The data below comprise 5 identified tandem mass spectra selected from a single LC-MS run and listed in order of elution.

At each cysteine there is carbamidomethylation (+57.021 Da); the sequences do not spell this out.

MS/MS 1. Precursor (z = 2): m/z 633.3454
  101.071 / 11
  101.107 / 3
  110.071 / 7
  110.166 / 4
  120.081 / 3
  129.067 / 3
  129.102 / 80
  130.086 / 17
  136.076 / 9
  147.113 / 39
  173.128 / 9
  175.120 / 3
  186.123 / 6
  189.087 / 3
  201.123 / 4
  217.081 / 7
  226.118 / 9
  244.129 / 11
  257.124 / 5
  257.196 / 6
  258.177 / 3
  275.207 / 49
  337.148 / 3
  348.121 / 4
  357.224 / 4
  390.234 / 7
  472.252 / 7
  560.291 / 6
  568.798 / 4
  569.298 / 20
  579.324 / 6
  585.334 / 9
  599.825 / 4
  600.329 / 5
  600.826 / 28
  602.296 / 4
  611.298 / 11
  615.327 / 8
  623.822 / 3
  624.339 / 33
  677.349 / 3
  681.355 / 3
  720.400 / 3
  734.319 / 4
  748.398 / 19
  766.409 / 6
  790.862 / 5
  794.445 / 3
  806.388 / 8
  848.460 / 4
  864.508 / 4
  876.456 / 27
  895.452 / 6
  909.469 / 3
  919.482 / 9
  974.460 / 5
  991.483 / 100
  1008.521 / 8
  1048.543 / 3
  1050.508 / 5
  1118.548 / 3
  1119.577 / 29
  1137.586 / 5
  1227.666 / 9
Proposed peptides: {"SIRDLYQDKK": "firm, 99%"}
Peaks accounted for:
  101.071 / 11 (imm(Q))
  101.107 / 3 (imm(K))
  110.071 / 7 (unassigned)
  110.166 / 4 (unassigned)
  120.081 / 3 (unassigned)
  129.067 / 3 (unassigned)
  129.102 / 80 (y1-H2O)
  130.086 / 17 (y1-NH3)
  136.076 / 9 (imm(Y))
  147.113 / 39 (y1)
  173.128 / 9 (a2)
  175.120 / 3 (unassigned)
  186.123 / 6 (unassigned)
  189.087 / 3 (unassigned)
  201.123 / 4 (b2)
  217.081 / 7 (unassigned)
  226.118 / 9 (unassigned)
  244.129 / 11 (DK internal)
  257.124 / 5 (unassigned)
  257.196 / 6 (y2-H2O)
  258.177 / 3 (unassigned)
  275.207 / 49 (y2)
  337.148 / 3 (unassigned)
  348.121 / 4 (unassigned)
  357.224 / 4 (b3)
  390.234 / 7 (y3)
  472.252 / 7 (b4)
  560.291 / 6 (b9^2)
  568.798 / 4 (unassigned)
  569.298 / 20 (unassigned)
  579.324 / 6 (unassigned)
  585.334 / 9 (b5)
  599.825 / 4 (unassigned)
  600.329 / 5 (unassigned)
  600.826 / 28 (unassigned)
  602.296 / 4 (unassigned)
  611.298 / 11 (unassigned)
  615.327 / 8 (unassigned)
  623.822 / 3 (unassigned)
  624.339 / 33 (precursor-H2O^2)
  677.349 / 3 (unassigned)
  681.355 / 3 (y5)
  720.400 / 3 (a6)
  734.319 / 4 (unassigned)
  748.398 / 19 (b6)
  766.409 / 6 (unassigned)
  790.862 / 5 (unassigned)
  794.445 / 3 (y6)
  806.388 / 8 (unassigned)
  848.460 / 4 (a7)
  864.508 / 4 (unassigned)
  876.456 / 27 (b7)
  895.452 / 6 (unassigned)
  909.469 / 3 (y7)
  919.482 / 9 (unassigned)
  974.460 / 5 (b8-NH3)
  991.483 / 100 (b8)
  1008.521 / 8 (unassigned)
  1048.543 / 3 (y8-NH3)
  1050.508 / 5 (unassigned)
  1118.548 / 3 (unassigned)
  1119.577 / 29 (b9)
  1137.586 / 5 (unassigned)
  1227.666 / 9 (unassigned)
Likely co-fragmented peptide: GAQLEGSKEFAK (2+, m/z 632.83): b2 129.067, b3 257.124, y7 766.409, y8 895.452, b11 1118.548

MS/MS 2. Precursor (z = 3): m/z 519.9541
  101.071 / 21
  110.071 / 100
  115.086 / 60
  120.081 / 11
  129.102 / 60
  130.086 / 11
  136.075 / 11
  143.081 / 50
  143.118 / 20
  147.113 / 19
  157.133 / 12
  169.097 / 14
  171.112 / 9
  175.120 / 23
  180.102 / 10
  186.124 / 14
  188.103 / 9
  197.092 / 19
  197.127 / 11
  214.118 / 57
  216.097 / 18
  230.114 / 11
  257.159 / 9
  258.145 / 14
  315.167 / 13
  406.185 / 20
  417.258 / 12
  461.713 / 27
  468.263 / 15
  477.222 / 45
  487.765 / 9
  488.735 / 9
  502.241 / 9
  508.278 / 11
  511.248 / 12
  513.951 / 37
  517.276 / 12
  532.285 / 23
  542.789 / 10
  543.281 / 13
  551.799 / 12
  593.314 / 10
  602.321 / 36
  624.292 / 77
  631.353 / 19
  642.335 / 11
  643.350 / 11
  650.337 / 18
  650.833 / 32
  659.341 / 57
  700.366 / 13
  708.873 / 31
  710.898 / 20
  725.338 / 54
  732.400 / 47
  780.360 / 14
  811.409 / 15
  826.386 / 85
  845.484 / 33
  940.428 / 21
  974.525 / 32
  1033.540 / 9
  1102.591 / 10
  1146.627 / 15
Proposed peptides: {"HTVRPDDVLIHQK": "good, 90%"}
Peaks accounted for:
  101.071 / 21 (imm(Q))
  110.071 / 100 (imm(H))
  115.086 / 60 (unassigned)
  120.081 / 11 (unassigned)
  129.102 / 60 (y1-H2O)
  130.086 / 11 (y1-NH3)
  136.075 / 11 (unassigned)
  143.081 / 50 (unassigned)
  143.118 / 20 (unassigned)
  147.113 / 19 (y1)
  157.133 / 12 (unassigned)
  169.097 / 14 (unassigned)
  171.112 / 9 (unassigned)
  175.120 / 23 (unassigned)
  180.102 / 10 (unassigned)
  186.124 / 14 (unassigned)
  188.103 / 9 (unassigned)
  197.092 / 19 (unassigned)
  197.127 / 11 (unassigned)
  214.118 / 57 (unassigned)
  216.097 / 18 (unassigned)
  230.114 / 11 (unassigned)
  257.159 / 9 (y2-H2O)
  258.145 / 14 (y2-NH3)
  315.167 / 13 (unassigned)
  406.185 / 20 (unassigned)
  417.258 / 12 (unassigned)
  461.713 / 27 (unassigned)
  468.263 / 15 (unassigned)
  477.222 / 45 (unassigned)
  487.765 / 9 (unassigned)
  488.735 / 9 (unassigned)
  502.241 / 9 (unassigned)
  508.278 / 11 (unassigned)
  511.248 / 12 (unassigned)
  513.951 / 37 (precursor-H2O^3)
  517.276 / 12 (b9^2)
  532.285 / 23 (unassigned)
  542.789 / 10 (unassigned)
  543.281 / 13 (unassigned)
  551.799 / 12 (unassigned)
  593.314 / 10 (unassigned)
  602.321 / 36 (y10-NH3^2)
  624.292 / 77 (unassigned)
  631.353 / 19 (unassigned)
  642.335 / 11 (unassigned)
  643.350 / 11 (unassigned)
  650.337 / 18 (unassigned)
  650.833 / 32 (unassigned)
  659.341 / 57 (unassigned)
  700.366 / 13 (unassigned)
  708.873 / 31 (unassigned)
  710.898 / 20 (y12^2)
  725.338 / 54 (unassigned)
  732.400 / 47 (unassigned)
  780.360 / 14 (unassigned)
  811.409 / 15 (unassigned)
  826.386 / 85 (unassigned)
  845.484 / 33 (unassigned)
  940.428 / 21 (unassigned)
  974.525 / 32 (unassigned)
  1033.540 / 9 (b9)
  1102.591 / 10 (unassigned)
  1146.627 / 15 (b10)
Likely co-fragmented peptide: VNTTFAACR (2+, m/z 520.25): y1 175.120, b2 214.118, b3 315.167, y3 406.185, y4 477.222, y5 624.292, y6 725.338, y7 826.386, y8 940.428

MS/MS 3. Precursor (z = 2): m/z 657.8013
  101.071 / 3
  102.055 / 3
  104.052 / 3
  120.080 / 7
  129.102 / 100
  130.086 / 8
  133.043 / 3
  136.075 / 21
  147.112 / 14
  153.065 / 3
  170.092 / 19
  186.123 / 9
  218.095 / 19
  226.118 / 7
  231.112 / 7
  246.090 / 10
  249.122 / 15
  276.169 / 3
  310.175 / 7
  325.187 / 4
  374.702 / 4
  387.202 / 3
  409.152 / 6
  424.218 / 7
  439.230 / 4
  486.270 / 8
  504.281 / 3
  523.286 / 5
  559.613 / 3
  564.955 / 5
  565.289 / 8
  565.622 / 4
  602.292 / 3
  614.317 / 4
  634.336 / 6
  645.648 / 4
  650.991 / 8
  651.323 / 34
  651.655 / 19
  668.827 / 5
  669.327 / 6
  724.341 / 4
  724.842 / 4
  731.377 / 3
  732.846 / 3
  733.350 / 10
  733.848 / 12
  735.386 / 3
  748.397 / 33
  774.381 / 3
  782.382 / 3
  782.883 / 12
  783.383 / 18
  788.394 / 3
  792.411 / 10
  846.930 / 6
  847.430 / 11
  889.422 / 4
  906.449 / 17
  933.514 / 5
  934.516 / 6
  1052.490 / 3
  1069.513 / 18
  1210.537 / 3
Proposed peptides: {"NMYNGTSGTELK": "firm, 99%"}
Peaks accounted for:
  101.071 / 3 (unassigned)
  102.055 / 3 (imm(E))
  104.052 / 3 (imm(M))
  120.080 / 7 (unassigned)
  129.102 / 100 (y1-H2O)
  130.086 / 8 (y1-NH3)
  133.043 / 3 (unassigned)
  136.075 / 21 (imm(Y))
  147.112 / 14 (y1)
  153.065 / 3 (unassigned)
  170.092 / 19 (unassigned)
  186.123 / 9 (unassigned)
  218.095 / 19 (a2)
  226.118 / 7 (unassigned)
  231.112 / 7 (unassigned)
  246.090 / 10 (b2)
  249.122 / 15 (unassigned)
  276.169 / 3 (unassigned)
  310.175 / 7 (unassigned)
  325.187 / 4 (unassigned)
  374.702 / 4 (unassigned)
  387.202 / 3 (unassigned)
  409.152 / 6 (b3)
  424.218 / 7 (unassigned)
  439.230 / 4 (unassigned)
  486.270 / 8 (unassigned)
  504.281 / 3 (unassigned)
  523.286 / 5 (unassigned)
  559.613 / 3 (unassigned)
  564.955 / 5 (unassigned)
  565.289 / 8 (unassigned)
  565.622 / 4 (unassigned)
  602.292 / 3 (unassigned)
  614.317 / 4 (unassigned)
  634.336 / 6 (y6)
  645.648 / 4 (unassigned)
  650.991 / 8 (unassigned)
  651.323 / 34 (unassigned)
  651.655 / 19 (unassigned)
  668.827 / 5 (unassigned)
  669.327 / 6 (unassigned)
  724.341 / 4 (unassigned)
  724.842 / 4 (unassigned)
  731.377 / 3 (unassigned)
  732.846 / 3 (unassigned)
  733.350 / 10 (unassigned)
  733.848 / 12 (unassigned)
  735.386 / 3 (y7)
  748.397 / 33 (unassigned)
  774.381 / 3 (unassigned)
  782.382 / 3 (unassigned)
  782.883 / 12 (unassigned)
  783.383 / 18 (unassigned)
  788.394 / 3 (unassigned)
  792.411 / 10 (y8)
  846.930 / 6 (unassigned)
  847.430 / 11 (unassigned)
  889.422 / 4 (y9-NH3)
  906.449 / 17 (y9)
  933.514 / 5 (unassigned)
  934.516 / 6 (unassigned)
  1052.490 / 3 (y10-NH3)
  1069.513 / 18 (y10)
  1210.537 / 3 (unassigned)
Likely co-fragmented peptide: EFKVECNQGKPQVNYK (3+, m/z 656.66): y2 310.175, y3 424.218, b4 504.281, y4 523.286, y6 748.397, y8 933.514

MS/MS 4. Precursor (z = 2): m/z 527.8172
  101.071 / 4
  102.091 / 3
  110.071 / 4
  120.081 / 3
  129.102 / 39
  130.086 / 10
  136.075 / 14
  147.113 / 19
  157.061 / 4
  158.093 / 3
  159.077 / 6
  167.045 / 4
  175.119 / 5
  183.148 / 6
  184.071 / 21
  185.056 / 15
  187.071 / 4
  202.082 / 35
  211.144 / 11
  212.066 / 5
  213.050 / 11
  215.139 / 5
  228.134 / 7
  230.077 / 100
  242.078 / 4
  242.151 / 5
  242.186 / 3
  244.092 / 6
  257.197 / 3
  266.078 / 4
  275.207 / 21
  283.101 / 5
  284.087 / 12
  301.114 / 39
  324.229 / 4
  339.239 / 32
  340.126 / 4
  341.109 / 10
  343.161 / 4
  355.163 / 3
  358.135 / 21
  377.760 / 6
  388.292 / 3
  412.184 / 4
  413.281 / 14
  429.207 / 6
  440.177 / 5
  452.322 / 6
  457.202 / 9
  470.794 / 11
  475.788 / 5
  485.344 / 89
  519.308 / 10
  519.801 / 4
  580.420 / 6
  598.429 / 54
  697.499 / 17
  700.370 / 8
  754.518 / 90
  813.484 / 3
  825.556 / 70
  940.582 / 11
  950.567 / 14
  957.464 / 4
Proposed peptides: {"NDAGVLPLKK": "firm, 99%"}
Peaks accounted for:
  101.071 / 4 (unassigned)
  102.091 / 3 (unassigned)
  110.071 / 4 (unassigned)
  120.081 / 3 (unassigned)
  129.102 / 39 (y1-H2O)
  130.086 / 10 (y1-NH3)
  136.075 / 14 (unassigned)
  147.113 / 19 (y1)
  157.061 / 4 (unassigned)
  158.093 / 3 (unassigned)
  159.077 / 6 (DA-CO internal)
  167.045 / 4 (unassigned)
  175.119 / 5 (unassigned)
  183.148 / 6 (LP-CO internal)
  184.071 / 21 (unassigned)
  185.056 / 15 (unassigned)
  187.071 / 4 (DA internal)
  202.082 / 35 (a2)
  211.144 / 11 (LP internal)
  212.066 / 5 (b2-H2O)
  213.050 / 11 (b2-NH3)
  215.139 / 5 (unassigned)
  228.134 / 7 (AGV internal)
  230.077 / 100 (b2)
  242.078 / 4 (unassigned)
  242.151 / 5 (unassigned)
  242.186 / 3 (LK internal)
  244.092 / 6 (DAG internal)
  257.197 / 3 (y2-H2O)
  266.078 / 4 (unassigned)
  275.207 / 21 (y2)
  283.101 / 5 (b3-H2O)
  284.087 / 12 (b3-NH3)
  301.114 / 39 (b3)
  324.229 / 4 (LPL internal)
  339.239 / 32 (PLK internal)
  340.126 / 4 (b4-H2O)
  341.109 / 10 (b4-NH3)
  343.161 / 4 (DAGV internal)
  355.163 / 3 (unassigned)
  358.135 / 21 (b4)
  377.760 / 6 (y7^2)
  388.292 / 3 (y3)
  412.184 / 4 (unassigned)
  413.281 / 14 (y8^2)
  429.207 / 6 (a5)
  440.177 / 5 (b5-NH3)
  452.322 / 6 (LPLK internal)
  457.202 / 9 (b5)
  470.794 / 11 (y9^2)
  475.788 / 5 (unassigned)
  485.344 / 89 (y4)
  519.308 / 10 (unassigned)
  519.801 / 4 (unassigned)
  580.420 / 6 (unassigned)
  598.429 / 54 (y5)
  697.499 / 17 (y6)
  700.370 / 8 (unassigned)
  754.518 / 90 (y7)
  813.484 / 3 (unassigned)
  825.556 / 70 (y8)
  940.582 / 11 (y9)
  950.567 / 14 (unassigned)
  957.464 / 4 (unassigned)

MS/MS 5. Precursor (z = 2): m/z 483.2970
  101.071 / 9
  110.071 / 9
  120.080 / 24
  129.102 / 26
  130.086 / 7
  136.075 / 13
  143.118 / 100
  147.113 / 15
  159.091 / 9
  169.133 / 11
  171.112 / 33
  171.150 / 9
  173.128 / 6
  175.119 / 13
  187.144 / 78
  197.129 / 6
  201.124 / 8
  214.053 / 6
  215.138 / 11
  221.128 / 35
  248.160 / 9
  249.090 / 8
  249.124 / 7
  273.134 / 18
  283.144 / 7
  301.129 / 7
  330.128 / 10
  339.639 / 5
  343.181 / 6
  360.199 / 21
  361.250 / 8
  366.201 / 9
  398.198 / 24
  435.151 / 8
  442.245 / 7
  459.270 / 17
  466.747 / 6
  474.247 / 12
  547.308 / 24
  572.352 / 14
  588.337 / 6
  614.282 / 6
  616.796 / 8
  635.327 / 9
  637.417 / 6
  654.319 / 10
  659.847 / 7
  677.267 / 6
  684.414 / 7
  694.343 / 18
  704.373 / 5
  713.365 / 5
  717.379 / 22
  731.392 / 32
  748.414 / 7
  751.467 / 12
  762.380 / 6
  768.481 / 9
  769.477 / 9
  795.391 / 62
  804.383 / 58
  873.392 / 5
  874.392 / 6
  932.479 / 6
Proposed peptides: {"TLNHILVR": "good, 90%"}
Peaks accounted for:
  101.071 / 9 (unassigned)
  110.071 / 9 (imm(H))
  120.080 / 24 (unassigned)
  129.102 / 26 (unassigned)
  130.086 / 7 (unassigned)
  136.075 / 13 (unassigned)
  143.118 / 100 (unassigned)
  147.113 / 15 (unassigned)
  159.091 / 9 (unassigned)
  169.133 / 11 (unassigned)
  171.112 / 33 (unassigned)
  171.150 / 9 (unassigned)
  173.128 / 6 (unassigned)
  175.119 / 13 (y1)
  187.144 / 78 (a2)
  197.129 / 6 (b2-H2O)
  201.124 / 8 (unassigned)
  214.053 / 6 (unassigned)
  215.138 / 11 (b2)
  221.128 / 35 (unassigned)
  248.160 / 9 (unassigned)
  249.090 / 8 (unassigned)
  249.124 / 7 (unassigned)
  273.134 / 18 (unassigned)
  283.144 / 7 (unassigned)
  301.129 / 7 (unassigned)
  330.128 / 10 (unassigned)
  339.639 / 5 (unassigned)
  343.181 / 6 (unassigned)
  360.199 / 21 (unassigned)
  361.250 / 8 (unassigned)
  366.201 / 9 (unassigned)
  398.198 / 24 (unassigned)
  435.151 / 8 (unassigned)
  442.245 / 7 (unassigned)
  459.270 / 17 (unassigned)
  466.747 / 6 (unassigned)
  474.247 / 12 (unassigned)
  547.308 / 24 (unassigned)
  572.352 / 14 (unassigned)
  588.337 / 6 (unassigned)
  614.282 / 6 (unassigned)
  616.796 / 8 (unassigned)
  635.327 / 9 (unassigned)
  637.417 / 6 (y5)
  654.319 / 10 (unassigned)
  659.847 / 7 (unassigned)
  677.267 / 6 (unassigned)
  684.414 / 7 (unassigned)
  694.343 / 18 (unassigned)
  704.373 / 5 (unassigned)
  713.365 / 5 (unassigned)
  717.379 / 22 (unassigned)
  731.392 / 32 (unassigned)
  748.414 / 7 (unassigned)
  751.467 / 12 (y6)
  762.380 / 6 (unassigned)
  768.481 / 9 (unassigned)
  769.477 / 9 (unassigned)
  795.391 / 62 (unassigned)
  804.383 / 58 (unassigned)
  873.392 / 5 (unassigned)
  874.392 / 6 (unassigned)
  932.479 / 6 (unassigned)
Likely co-fragmented peptide: RGDM(ox)NSPVLVGGAR (3+, m/z 482.25): y4 360.199, y5 459.270, y6 572.352, b6 677.267, b8 873.392

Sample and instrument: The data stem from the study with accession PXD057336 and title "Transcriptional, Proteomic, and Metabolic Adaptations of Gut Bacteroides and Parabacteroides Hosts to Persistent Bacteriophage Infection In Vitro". Pellets and lyophilized supernatants were lysed in SDS/TEAB, reduced with DTT, alkylated with IAA and trypsin-digested on S-Trap columns. 1D nanoLC-MS/MS ran on a 75 cm C18 column with a 140 min gradient on an Orbitrap Exploris 480, top-15 DDA. The protein sample was treated with trypsin for digestion. The instrument was Orbitrap Exploris 480, and the fragmentation method was HCD.